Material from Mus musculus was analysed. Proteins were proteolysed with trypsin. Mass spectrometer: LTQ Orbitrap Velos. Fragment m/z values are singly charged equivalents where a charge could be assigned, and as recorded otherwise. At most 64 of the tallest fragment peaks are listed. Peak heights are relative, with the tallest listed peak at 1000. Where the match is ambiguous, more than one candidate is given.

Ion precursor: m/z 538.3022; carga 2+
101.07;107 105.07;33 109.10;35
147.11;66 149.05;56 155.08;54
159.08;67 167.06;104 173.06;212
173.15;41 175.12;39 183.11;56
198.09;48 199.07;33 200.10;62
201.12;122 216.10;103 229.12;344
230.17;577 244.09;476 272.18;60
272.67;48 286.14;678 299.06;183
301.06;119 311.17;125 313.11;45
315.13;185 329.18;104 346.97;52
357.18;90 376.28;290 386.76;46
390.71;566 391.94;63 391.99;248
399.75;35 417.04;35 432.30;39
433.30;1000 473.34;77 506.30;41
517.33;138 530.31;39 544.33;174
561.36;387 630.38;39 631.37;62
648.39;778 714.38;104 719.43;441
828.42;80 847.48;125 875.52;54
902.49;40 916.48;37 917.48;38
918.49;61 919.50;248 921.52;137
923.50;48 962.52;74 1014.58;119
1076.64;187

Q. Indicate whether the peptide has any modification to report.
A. Affirmative: a TMT 6/10/11-plex tag on K9.

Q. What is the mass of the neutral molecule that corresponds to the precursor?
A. 1074.590 Da; that is (m/z − 1.00728) times 2.

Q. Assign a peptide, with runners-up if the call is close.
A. IDGAASQGK[TMT6plex] (confidence 0.99)

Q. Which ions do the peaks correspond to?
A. 376.28 (y1) | 433.30 (y2) | 561.36 (y3) | 648.39 (y4) | 719.43 (y5) | 847.48 (y7) | 962.52 (y8) | 229.12 (b2) | 286.14 (b3) | 357.18 (b4) | 544.33 (y3-NH3) | 630.38 (y4-H2O) | 631.37 (y4-NH3) | 201.12 (a2) | 329.18 (a4) | 159.08 (int AS) | 173.06 (int DG) | 198.09 (int SQ-H2O) | 200.10 (int GAA) | 216.10 (int SQ) | 244.09 (int DGA) | 315.13 (int DGAA) | 101.07 (imm. Q) | 230.17 (intact tag)

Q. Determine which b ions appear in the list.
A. b2, b3 and b4.

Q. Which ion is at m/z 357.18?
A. Ion b4 is the peak at m/z 357.18: the first 4 residues (IDGA), charge 1+.

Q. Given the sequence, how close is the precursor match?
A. Taking 538.3009 as the calculated m/z, the error equals +2.4 ppm.

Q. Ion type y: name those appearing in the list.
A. y1, y2, y3, y4, y5, y7 and y8.